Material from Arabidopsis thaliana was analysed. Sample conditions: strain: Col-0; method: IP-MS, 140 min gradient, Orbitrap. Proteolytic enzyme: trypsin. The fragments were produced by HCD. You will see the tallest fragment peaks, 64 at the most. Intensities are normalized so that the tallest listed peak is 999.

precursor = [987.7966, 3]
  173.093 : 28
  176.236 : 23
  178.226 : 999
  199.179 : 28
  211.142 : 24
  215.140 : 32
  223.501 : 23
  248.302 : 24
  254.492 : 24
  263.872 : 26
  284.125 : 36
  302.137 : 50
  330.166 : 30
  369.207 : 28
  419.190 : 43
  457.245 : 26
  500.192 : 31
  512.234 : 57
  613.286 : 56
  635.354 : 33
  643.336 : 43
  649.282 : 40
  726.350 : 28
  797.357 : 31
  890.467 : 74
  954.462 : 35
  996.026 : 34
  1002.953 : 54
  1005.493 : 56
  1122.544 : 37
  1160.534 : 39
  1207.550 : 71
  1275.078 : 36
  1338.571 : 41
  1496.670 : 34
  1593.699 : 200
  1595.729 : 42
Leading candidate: EATLDILTTHC(cam)IPSAMSDDLKTEERN(deam) [fairly high, 85%]
Modified residues: carbamidomethylation on C11 and deamidation on N26; Formula: C122H201N33O48S2; Theoretical neutral mass: 2960.3743 Da; Precursor error: -2.1 ppm; Matched intensity: 34%; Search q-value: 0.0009; Residues whose order the peaks leave open: E1-T3, L4-I6, L7-I12, S14-A15, S17-D18, L20-K21, T22-E23, E24-N26
Peak assignments:
  173.093 : 28 a2
  176.236 : 23 ?
  178.226 : 999 ?
  199.179 : 28 ?
  211.142 : 24 ?
  215.140 : 32 ?
  223.501 : 23 ?
  248.302 : 24 ?
  254.492 : 24 ?
  263.872 : 26 ?
  284.125 : 36 b3-H2O
  302.137 : 50 b3
  330.166 : 30 internal TLD
  369.207 : 28 ?
  419.190 : 43 y3
  457.245 : 26 ?
  500.192 : 31 internal TTHC(cam)
  512.234 : 57 b5-H2O
  613.286 : 56 ?
  635.354 : 33 ?
  643.336 : 43 b6
  649.282 : 40 y5
  726.350 : 28 ?
  797.357 : 31 y14^2
  890.467 : 74 y7
  954.462 : 35 ?
  996.026 : 34 ?
  1002.953 : 54 ?
  1005.493 : 56 y8
  1122.544 : 37 ?
  1160.534 : 39 ?
  1207.550 : 71 y10
  1275.078 : 36 ?
  1338.571 : 41 y11
  1496.670 : 34 y13
  1593.699 : 200 y14
  1595.729 : 42 ?